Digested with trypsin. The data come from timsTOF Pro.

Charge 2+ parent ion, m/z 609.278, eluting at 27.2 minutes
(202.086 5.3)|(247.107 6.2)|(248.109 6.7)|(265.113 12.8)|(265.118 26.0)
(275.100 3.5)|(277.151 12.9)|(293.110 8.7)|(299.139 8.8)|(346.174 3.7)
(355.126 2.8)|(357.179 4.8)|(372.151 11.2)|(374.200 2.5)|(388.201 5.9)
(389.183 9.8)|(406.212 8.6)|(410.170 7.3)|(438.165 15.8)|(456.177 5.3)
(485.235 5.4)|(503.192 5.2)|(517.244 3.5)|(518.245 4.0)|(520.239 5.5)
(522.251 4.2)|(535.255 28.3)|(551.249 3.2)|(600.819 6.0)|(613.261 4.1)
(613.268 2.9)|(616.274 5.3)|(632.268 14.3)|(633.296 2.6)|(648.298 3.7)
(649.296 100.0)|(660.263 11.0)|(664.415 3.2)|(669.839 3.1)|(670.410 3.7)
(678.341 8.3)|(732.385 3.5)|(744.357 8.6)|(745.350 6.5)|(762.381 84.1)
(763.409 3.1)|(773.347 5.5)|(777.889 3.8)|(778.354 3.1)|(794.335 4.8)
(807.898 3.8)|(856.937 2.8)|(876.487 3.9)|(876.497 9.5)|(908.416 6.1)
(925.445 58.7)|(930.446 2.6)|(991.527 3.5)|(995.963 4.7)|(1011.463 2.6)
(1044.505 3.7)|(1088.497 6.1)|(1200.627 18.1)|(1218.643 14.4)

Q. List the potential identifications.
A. EYYLNEQMK [firm, 99%]

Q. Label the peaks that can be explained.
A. y3 (406.212) | y4 (535.255) | y5 (649.296) | y6 (762.381) | y7 (925.445) | b2 (293.110) | b3 (456.177) | y3-18 (388.201) | y3-17 (389.183) | y4-18 (517.244) | y5-17 (632.268) | y6-17 (745.350) | y7-17 (908.416) | b2-18 (275.100) | b3-18 (438.165) | b4-18 (551.249) | b6-18 (794.335) | a2 (265.118) | internal-LNE (357.179) | internal-NEQ (372.151) | internal-LNEQ (485.235) | internal-NEQM (503.192) | internal-YLNE (520.239)

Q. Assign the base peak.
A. The signal at m/z 649.296 is annotated y5: the last 5 residues (NEQMK), charge 1+.